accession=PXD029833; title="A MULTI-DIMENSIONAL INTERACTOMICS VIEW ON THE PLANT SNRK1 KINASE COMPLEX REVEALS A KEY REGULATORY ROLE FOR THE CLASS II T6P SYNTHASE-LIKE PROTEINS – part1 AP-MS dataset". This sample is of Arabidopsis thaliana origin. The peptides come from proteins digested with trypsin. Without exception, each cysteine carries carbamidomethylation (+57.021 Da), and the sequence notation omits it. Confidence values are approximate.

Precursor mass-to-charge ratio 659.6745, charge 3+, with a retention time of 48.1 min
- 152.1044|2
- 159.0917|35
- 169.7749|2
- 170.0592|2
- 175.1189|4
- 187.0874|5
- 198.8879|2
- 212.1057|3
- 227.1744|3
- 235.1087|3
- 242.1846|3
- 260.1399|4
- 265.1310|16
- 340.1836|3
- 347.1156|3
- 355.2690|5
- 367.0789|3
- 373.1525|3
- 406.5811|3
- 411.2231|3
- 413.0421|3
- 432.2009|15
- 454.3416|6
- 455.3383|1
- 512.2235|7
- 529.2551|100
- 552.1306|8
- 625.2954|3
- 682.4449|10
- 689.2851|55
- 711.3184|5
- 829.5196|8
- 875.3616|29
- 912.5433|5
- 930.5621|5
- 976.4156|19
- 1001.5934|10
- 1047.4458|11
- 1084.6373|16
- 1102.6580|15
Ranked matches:
- KLIVIDFTATWCPPCR, very strong, 99%
Modified residues: only the fixed ones | Elemental formula: C90H141N23O23S2 | Monoisotopic mass: 1976.0012 Da | Mass error: +0.2 ppm | Protein match: Thioredoxin H3 (TRX3, Q42403) | Species: Arabidopsis thaliana | Order not fixed by the main ion series: K1-L2, I5-D6, P14-C15
Fragment matches:
529.2551: y4
689.2851: y5
159.0917: immonium W
875.3616: y6
976.4156: y7
265.1310: y4^2+
1084.6373: b10-H2O
1102.6580: b10
432.2009: y3
1047.4458: y8
1001.5934: b9
682.4449: b6
829.5196: b7
512.2235: y4-NH3
454.3416: b4
355.2690: b3
930.5621: b8
912.5433: b8-H2O
175.1189: y1
242.1846: b2
347.1156: internal-WC
227.1744: internal-LI